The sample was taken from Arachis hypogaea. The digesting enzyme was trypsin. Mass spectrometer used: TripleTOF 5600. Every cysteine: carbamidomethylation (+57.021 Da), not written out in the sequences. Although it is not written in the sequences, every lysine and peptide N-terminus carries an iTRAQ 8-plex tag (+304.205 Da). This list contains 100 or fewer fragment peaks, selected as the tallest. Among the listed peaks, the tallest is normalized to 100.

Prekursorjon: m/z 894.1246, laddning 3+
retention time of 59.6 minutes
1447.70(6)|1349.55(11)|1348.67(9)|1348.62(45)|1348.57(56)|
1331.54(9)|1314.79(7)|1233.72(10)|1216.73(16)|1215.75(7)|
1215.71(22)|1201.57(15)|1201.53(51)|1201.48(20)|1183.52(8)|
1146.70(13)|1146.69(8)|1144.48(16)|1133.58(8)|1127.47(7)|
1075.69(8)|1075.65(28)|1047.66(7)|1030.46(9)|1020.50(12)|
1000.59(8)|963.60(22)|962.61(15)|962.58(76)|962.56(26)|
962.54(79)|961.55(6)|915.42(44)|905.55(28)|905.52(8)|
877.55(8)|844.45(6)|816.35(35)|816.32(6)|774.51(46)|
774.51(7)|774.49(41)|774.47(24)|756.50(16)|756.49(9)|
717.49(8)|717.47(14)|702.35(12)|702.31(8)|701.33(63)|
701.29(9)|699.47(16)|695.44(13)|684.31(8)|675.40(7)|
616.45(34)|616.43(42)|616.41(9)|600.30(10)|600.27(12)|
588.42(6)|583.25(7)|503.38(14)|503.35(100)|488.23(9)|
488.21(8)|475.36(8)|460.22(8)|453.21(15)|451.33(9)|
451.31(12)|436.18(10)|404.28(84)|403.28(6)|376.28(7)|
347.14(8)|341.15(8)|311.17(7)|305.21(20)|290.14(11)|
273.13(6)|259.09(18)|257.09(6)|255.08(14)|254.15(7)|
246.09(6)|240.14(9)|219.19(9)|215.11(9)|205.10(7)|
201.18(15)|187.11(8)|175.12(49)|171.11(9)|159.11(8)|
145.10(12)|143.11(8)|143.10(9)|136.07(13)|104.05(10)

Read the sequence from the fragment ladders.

Given a precursor m/z of 894.1246 and a charge of 3+, the neutral mass equals 2679.352 Da.

Stepping through the y ions from the C-terminus, beginning from water plus a proton (19.018):
y1 175.12: +156.10 = R
y2 290.14: +115.02 = D
y3 453.21: +163.07 = Y
y4 600.27: +147.06 = F
y5 701.33: +101.06 = T
y6 816.35: +115.02 = D
y7 915.42: +99.07 = V
y8 1030.46: +115.04 = D
y10 1201.53: +171.07 = possibly G + N
From the end of the y ladder to the whole peptide (MH+): 1478.83 = a gap that this step does not resolve

We read the b series from the N-terminus, starting from a proton (1.007):
b1 404.28: +403.27 = V with the terminal +304.21
b2 503.35: +99.07 = V
b3 616.43: +113.08 = L/I
b4 717.49: +101.06 = T
b5 774.51: +57.02 = G
b6 905.55: +131.04 = M
b7 962.56: +57.01 = G
b8 1075.65: +113.09 = L/I
b9 1146.69: +71.04 = A
b10 1233.72: +87.03 = S

The complement of y 1201.53 lies 246.12 from b 1233.72: possibly M(+15.99) + V

Result: VVLTGMGLAS<gap 246.12><gap 171.07>DVDTFYDR, incomplete where a mass is shown. Each L may be isoleucine.

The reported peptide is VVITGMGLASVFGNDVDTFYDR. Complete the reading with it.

246.12: VF, 246.137 by calculation
171.07: GN, 171.064 by calculation
The whole peptide comes to 2679.352 Da, against 2679.352 measured.

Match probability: 0.99
Ions assigned:
| m/z | ion |
|---|---|
| 175.12 | y1 |
| 290.14 | y2 |
| 453.21 | y3 |
| 600.27 | y4 |
| 701.33 | y5 |
| 816.35 | y6 |
| 915.42 | y7 |
| 1030.46 | y8 |
| 1144.48 | y9 |
| 1201.53 | y10 |
| 1348.57 | y11 |
| 404.28 | b1 |
| 503.35 | b2 |
| 616.43 | b3 |
| 717.49 | b4 |
| 774.51 | b5 |
| 905.55 | b6 |
| 962.56 | b7 |
| 1075.65 | b8 |
| 1146.69 | b9 |
| 1233.72 | b10 |
| 436.18 | y3-NH3 |
| 583.25 | y4-NH3 |
| 684.31 | y5-NH3 |
| 1127.47 | y9-NH3 |
| 1183.52 | y10-H2O |
| 1331.54 | y11-NH3 |
| 699.47 | b4-H2O |
| 756.49 | b5-H2O |
| 1215.71 | b10-H2O |
| 1314.79 | b11-H2O |
| 475.36 | a2 |
| 877.55 | a6 |
| 1047.66 | a8 |
| 171.11 | int. GL |
| 246.09 | int. GMG |
| 347.14 | int. TGMG |
| 104.05 | imm. M |
| 136.07 | imm. Y |
| 305.21 | intact tag |